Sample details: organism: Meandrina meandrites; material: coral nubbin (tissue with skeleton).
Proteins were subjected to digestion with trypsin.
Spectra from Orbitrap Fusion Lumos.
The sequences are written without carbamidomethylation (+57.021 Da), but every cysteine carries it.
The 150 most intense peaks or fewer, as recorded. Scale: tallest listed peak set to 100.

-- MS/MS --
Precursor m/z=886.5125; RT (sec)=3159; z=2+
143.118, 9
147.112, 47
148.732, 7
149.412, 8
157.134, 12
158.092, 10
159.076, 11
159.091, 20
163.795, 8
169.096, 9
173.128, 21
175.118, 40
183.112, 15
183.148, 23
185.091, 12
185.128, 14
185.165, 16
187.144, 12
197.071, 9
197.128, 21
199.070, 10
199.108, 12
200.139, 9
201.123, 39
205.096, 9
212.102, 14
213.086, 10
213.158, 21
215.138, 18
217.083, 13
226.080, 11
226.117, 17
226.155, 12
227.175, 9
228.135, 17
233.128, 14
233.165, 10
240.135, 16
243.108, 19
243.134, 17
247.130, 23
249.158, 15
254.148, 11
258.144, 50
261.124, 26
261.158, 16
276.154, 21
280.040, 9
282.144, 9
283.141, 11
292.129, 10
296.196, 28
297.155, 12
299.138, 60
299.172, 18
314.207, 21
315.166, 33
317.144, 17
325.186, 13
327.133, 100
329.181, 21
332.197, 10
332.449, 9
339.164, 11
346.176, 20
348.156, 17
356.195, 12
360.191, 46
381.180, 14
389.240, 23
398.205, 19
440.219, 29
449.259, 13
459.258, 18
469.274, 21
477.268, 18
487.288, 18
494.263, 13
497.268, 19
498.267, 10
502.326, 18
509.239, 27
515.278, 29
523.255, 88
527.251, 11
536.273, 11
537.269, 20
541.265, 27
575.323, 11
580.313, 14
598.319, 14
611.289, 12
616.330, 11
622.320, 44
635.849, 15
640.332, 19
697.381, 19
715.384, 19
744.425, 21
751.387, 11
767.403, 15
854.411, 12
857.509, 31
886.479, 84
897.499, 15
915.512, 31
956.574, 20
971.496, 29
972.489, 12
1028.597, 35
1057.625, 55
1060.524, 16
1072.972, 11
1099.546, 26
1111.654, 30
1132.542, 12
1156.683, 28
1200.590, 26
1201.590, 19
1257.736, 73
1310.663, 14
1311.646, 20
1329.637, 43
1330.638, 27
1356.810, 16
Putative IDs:
- KADTVTVTVINQLLEK [very strong]
Modifications: none; Formula: C78H138N20O26; Explained intensity: 31%; Cleavage: one end was not made by the enzyme; Order not fixed by the main ion series: K1-A2, N11-Q12
Interpreted peaks: y1 = 147.112, b2-NH3 = 183.112, b2 = 200.139, y2-H2O = 258.144, y2 = 276.154, int. TVI-H2O = 296.196, b3-H2O = 297.155, int. TVI = 314.207, b3 = 315.166, y3 = 389.240, b4-H2O = 398.205, b9-H2O^2 = 449.259, int. INQL = 469.274, a5 = 487.288, b5-H2O = 497.268, b5-H2O+i = 498.267, y4 = 502.326, b5 = 515.278, b6-H2O = 598.319, b6 = 616.330, b12^2 = 635.849, b7-H2O = 697.381, b7 = 715.384, y6 = 744.425, y7 = 857.509, b9-H2O = 897.499, b9 = 915.512, y8 = 956.574, b10 = 1028.597, y9 = 1057.625, y10 = 1156.683, y11 = 1257.736, y12 = 1356.810